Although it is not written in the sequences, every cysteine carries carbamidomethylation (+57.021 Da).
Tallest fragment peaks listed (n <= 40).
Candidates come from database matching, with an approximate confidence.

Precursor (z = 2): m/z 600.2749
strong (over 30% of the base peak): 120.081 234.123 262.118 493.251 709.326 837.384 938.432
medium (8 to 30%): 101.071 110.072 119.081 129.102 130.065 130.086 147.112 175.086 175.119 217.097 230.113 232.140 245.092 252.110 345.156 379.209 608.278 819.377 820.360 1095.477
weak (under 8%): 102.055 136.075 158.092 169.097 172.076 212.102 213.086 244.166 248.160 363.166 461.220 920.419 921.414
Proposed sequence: NFTQTDNFGR
Confidence in the match: secure
Lower-ranked matches: none
Monoisotopic mass: 1198.5367 Da; Precursor error: -1.2 ppm; Share of listed intensity explained: 75%; Bonds covered: 8 of 9; Protein's organism: Chlorella vulgaris; Observed mass: 1198.535 Da; Order not shown by the fragments: N1-F2
Peak identities: 234.123 = a2+, 938.432 = y8+, 120.081 = imm F, 709.326 = y6+, 837.384 = y7+, 493.251 = y4+, 262.118 = b2+, 608.278 = y5+, 820.360 = y7-NH3+, 175.119 = y1+, 245.092 = b2-NH3+, 232.140 = y2+, 101.071 = imm Q, 230.113 = int. TQ, 345.156 = b3-H2O+, 819.377 = y7-H2O+, 379.209 = y3+, 363.166 = b3+, 212.102 = int. TQ-H2O, 921.414 = y8-NH3+, 920.419 = y8-H2O+, 158.092 = y1-NH3+

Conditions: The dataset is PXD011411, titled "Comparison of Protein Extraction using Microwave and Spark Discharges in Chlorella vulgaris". The material is from Chlorella vulgaris. Conditions of this sample: material: whole cells; treatment: spark discharge; extract: pellet; time: directly processed. The digest was prepared with trypsin. Measured on Q Exactive (HCD).